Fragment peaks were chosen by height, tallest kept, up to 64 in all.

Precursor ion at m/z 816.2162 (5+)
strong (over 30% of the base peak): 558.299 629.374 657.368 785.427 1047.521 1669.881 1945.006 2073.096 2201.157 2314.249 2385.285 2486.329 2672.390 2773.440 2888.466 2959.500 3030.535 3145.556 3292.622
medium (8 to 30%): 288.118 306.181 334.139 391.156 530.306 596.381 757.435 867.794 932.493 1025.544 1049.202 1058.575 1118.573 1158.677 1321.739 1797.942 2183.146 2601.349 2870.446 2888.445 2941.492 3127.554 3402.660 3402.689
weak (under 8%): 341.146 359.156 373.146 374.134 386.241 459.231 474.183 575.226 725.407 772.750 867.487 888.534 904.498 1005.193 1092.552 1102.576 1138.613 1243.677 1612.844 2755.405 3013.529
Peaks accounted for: 888.53 is y8; 1158.68 is y11 +GGR; 1321.74 is y12 +Y; 725.41 is y13(2+) +Q; 1612.84 is y14 +Y; 1669.88 is y15 +G; 1797.94 is y16 +Q; 1945.01 is y17 +F; 2073.10 is y18 +K; 2201.16 is y19 +Q; 2314.25 is y20 +I; 2385.29 is y21 +A; 2486.33 is y22 +T; 1243.68 is y22(2+); 2601.35 is y23 +D; 867.79 is y23(3+); 2672.39 is y24 +A; 2773.44 is y25 +T; 2888.47 is y26 +D; 2959.50 is y27 +A; 3030.54 is y28 +A; 3145.56 is y29 +D; 1049.20 is y29(3+); 3292.62 is y30 +F; 459.23 is b5; 558.30 is b6 +V; 657.37 is b7 +V; 785.43 is b8 +Q; 932.49 is b9 +F; 1047.52 is b10 +D; 2183.15 is y19-H2O; 2755.41 is y25-H2O; 2870.45 is y26-H2O; 2941.49 is y27-H2O; 3013.53 is y28-NH3; 3127.55 is y29-H2O; 3402.69 is y31-H2O; 530.31 is a6; 629.37 is a7; 757.44 is a8; 904.50 is a9; 288.12 is int(ADT); 334.14 is int(FDA); 359.16 is int(AADT)
Candidate: SRGTGVVQFDAADTADTAIQKFQGYQYGGRPLGLSFVR (high)
Formula: C181H278N52O56 | Share of listed intensity explained: 90% | Backbone bonds with an ion: 24 of 37

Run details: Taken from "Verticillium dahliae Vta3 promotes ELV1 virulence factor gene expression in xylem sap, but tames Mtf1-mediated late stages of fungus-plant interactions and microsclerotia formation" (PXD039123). The specimen is from Verticillium dahliae JR2. Recorded for this sample: strain: JR2; material: mycelium; medium: potato dextrose medium; time: 5 days growth; extract: GFP-Trap pull-down eluate. Enzyme: trypsin. The experiment used Q Exactive HF as its mass spectrometer. Fragment peaks have been charge-reduced to 1+ wherever their charge could be determined.